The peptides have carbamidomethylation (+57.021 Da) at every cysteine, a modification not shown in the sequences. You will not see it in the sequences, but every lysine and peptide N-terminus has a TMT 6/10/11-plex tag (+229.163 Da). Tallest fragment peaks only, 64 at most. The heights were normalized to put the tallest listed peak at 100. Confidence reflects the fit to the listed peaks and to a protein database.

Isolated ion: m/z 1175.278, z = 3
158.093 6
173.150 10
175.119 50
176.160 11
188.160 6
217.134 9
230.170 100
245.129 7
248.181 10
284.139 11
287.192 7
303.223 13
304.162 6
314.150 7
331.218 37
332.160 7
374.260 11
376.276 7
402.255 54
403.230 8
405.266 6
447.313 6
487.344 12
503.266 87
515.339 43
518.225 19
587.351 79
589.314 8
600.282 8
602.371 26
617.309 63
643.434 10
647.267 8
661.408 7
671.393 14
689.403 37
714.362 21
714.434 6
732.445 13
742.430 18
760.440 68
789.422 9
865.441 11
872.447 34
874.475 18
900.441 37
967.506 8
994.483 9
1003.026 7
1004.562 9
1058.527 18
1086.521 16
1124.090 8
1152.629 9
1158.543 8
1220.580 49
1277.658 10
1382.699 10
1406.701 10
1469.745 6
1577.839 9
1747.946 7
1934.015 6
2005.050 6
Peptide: TAISSAPFSADEIAGEGIKPEEYDAIVER - 0.99
Chemical formula: C150[13C]8H249N35[15N]2O53; Calculated mass: 3522.8136 Da; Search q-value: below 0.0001; Protein match: Phosphoribosylformylglycinamidine synthase subunit PurL (purL, Q55041); Position in protein: 2-30; Observed mass: 3522.812 Da
Peak labels:
230.170 → tag ion
587.351 → y5
760.440 → b6
402.255 → b2
175.119 → y1
1220.580 → y10
515.339 → b3
331.218 → b1
689.403 → b5
602.371 → b4
518.225 → int(PFSAD)
874.475 → y13 2+
742.430 → b6-H2O
671.393 → b5-H2O
732.445 → a6
303.223 → a1
487.344 → a3
865.441 → y7
374.260 → a2
1277.658 → b11
1382.699 → y23 2+
1406.701 → b12
1152.629 → b19 2+
1004.562 → b8
994.483 → y8
1577.839 → y11
789.422 → y11 2+
217.134 → int(PF-CO)
647.267 → int(PFSADE)
967.506 → y15 2+
1124.090 → y18 2+
403.230 → y3
332.160 → int(PFS)
314.150 → int(PFS-H2O)
1747.946 → y13
1003.026 → y16 2+
245.129 → int(PF)
661.408 → a5
2005.050 → y16
304.162 → y2
1934.015 → y15
158.093 → y1-NH3

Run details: This sample is of Synechococcus elongatus PCC 7942 = FACHB-805 origin. The sample: strain: PCC 7942. The digest was prepared with trypsin. Spectrometer: Q Exactive HF.